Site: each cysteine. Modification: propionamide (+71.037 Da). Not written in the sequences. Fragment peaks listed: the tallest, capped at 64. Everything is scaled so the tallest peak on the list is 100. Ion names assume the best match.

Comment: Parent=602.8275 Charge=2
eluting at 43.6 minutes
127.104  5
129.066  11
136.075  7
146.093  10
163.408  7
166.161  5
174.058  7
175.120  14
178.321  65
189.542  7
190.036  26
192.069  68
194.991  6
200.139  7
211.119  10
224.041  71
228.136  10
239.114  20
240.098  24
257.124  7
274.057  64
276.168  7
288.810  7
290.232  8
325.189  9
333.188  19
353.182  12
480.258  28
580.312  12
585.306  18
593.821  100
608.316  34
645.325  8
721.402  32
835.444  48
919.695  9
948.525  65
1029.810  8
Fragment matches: 175.120 is y1 +R | 276.168 is y2 +T | 333.188 is y3 +G | 480.258 is y4 +F | 608.316 is y5 +Q | 721.402 is y6 +L | 835.444 is y7 +N | 948.525 is y8 +L | 257.124 is b2 +QQ | 239.114 is b2-H2O | 240.098 is b2-NH3 | 353.182 is b3-NH3 | 580.312 is b5-NH3 | 593.821 is prec-H2O++ | 200.139 is internal LN-CO | 228.136 is internal LN
Ranked matches: {"QQLNLQFGTR": "99%"}
PTMs: none | Backbone bonds with an ion: 8 of 9 | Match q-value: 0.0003 | Precursor neutral mass: 1203.640 Da | Residues the ladder does not order: none

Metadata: Sample conditions: organism: Arabidopsis thaliana; material: recombinant DMC1 protein purified from Escherichia coli; treatment: in vitro ubiquitination assay. The digesting enzyme was trypsin. Measured on Orbitrap Fusion Lumos.